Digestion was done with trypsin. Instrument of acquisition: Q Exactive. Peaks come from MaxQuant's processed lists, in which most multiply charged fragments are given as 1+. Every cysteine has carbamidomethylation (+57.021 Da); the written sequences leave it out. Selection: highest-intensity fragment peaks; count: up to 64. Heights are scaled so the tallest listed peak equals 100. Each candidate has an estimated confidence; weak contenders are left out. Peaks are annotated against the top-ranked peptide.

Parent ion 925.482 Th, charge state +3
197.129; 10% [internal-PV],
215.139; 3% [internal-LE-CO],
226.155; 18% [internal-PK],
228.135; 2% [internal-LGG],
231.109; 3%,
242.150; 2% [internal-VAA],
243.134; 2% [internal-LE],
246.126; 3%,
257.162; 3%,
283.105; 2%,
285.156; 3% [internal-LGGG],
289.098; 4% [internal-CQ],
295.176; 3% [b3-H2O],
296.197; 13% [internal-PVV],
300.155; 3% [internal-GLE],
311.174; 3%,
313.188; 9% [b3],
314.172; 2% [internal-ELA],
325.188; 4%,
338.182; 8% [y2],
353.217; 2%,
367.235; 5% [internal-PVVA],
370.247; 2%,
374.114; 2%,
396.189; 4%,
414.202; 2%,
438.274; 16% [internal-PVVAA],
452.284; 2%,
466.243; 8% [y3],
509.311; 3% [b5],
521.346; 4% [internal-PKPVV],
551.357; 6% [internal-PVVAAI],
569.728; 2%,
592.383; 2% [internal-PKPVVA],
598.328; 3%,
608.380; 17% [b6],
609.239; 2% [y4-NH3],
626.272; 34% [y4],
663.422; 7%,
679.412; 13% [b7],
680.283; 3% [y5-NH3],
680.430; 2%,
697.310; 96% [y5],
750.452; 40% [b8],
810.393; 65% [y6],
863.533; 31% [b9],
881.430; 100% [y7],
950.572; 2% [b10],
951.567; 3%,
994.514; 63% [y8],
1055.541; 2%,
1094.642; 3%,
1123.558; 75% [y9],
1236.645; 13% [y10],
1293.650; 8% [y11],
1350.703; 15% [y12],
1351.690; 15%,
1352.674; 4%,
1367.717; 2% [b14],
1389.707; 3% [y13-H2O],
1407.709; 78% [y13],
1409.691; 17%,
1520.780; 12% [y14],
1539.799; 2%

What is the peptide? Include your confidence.
SPKPVVAAISGSCLGGGLELAIACQYR (0.99)

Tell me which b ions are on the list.
b3, b5, b6, b7, b8, b9, b10 and b14.

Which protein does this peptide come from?
Trifunctional enzyme subunit alpha, mitochondrial (Hadha, Q8BMS1), residues 133 to 159.

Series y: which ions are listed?
y2, y3, y4, y5, y6, y7, y8, y9, y10, y11, y12, y13 and y14.

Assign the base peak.
The peak at m/z 881.430 belongs to y7, i.e. the last 7 residues (AIACQYR), charge 1+.